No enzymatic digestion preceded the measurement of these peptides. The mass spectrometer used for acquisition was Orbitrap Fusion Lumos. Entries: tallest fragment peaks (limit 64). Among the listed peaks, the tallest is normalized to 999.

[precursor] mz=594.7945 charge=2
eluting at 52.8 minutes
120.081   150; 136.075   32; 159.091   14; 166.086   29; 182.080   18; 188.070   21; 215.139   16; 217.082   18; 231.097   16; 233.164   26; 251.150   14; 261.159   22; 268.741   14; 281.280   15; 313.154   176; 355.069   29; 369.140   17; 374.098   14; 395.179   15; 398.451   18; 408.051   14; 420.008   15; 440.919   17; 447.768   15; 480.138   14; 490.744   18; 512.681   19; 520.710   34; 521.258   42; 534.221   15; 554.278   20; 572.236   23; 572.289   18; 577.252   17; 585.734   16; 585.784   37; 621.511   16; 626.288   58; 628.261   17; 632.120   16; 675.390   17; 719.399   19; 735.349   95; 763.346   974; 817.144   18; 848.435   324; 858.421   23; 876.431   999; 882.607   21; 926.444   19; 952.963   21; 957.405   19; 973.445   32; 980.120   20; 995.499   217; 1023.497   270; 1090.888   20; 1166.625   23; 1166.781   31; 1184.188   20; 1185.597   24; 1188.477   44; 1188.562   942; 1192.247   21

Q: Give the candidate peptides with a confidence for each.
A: (-17.03)-QEQTRHIFF, probability 99%

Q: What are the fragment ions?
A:
mz,ion
166.09,y1
313.15,y2
719.40,y5
369.14,b3
626.29,b5
763.35,b6
876.43,b7
1023.50,b8
858.42,b7-H2O
735.35,a6
848.44,a7
995.50,a8
585.78,prec-H2O^2
233.16,internal-IF-CO
251.15,internal-HI
261.16,internal-IF
120.08,imm. F

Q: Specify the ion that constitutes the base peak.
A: The ion b7 accounts for m/z 876.431: the first 7 residues (QEQTRHI), charge 1+.

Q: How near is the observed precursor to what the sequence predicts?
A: +1.8 ppm, based on a calculated m/z of 594.7935.

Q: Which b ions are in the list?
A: b3, b5, b6, b7 and b8.

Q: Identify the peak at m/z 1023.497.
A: m/z 1023.497 represents b8, namely the first 8 residues (QEQTRHIF), charge 1+.